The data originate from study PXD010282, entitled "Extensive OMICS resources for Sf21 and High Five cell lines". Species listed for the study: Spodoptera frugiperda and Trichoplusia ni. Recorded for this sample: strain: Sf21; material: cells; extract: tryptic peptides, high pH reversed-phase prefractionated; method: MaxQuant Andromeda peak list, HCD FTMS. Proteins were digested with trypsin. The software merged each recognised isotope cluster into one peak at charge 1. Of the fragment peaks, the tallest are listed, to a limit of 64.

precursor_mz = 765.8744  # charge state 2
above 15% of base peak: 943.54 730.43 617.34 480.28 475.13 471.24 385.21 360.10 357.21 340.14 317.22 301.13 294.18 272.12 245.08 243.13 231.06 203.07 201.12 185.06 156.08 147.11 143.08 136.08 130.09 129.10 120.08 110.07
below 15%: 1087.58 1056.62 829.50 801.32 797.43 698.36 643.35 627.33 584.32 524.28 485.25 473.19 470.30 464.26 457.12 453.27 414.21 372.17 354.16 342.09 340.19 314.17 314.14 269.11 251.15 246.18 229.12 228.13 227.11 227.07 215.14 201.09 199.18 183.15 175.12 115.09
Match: DDEDLNVIHYAVK
Confidence in the match: high, 99%
Molecular formula: C67H103N17O24 | Calculated mass: 1529.7362 Da | Intensity explained: 48% | Bond coverage: 11 of 12 | Order taken from the database: none
Peaks accounted for:
imm H 110.07
y1-H2O 129.10
y1-NH3 130.09
imm Y 136.08
y1 147.11
a2 203.07
b2 231.06
y2 246.18
y3 317.22
b3-H2O 342.09
b3 360.10
internal HYA 372.17
internal IHY 414.21
b4-H2O 457.12
internal NVIH 464.26
internal HYAV 471.24
internal DEDL 473.19
b4 475.13
y4 480.28
internal IHYA 485.25
y5 617.34
y6 730.43
b7 801.32
y7 829.50
y8 943.54
y9 1056.62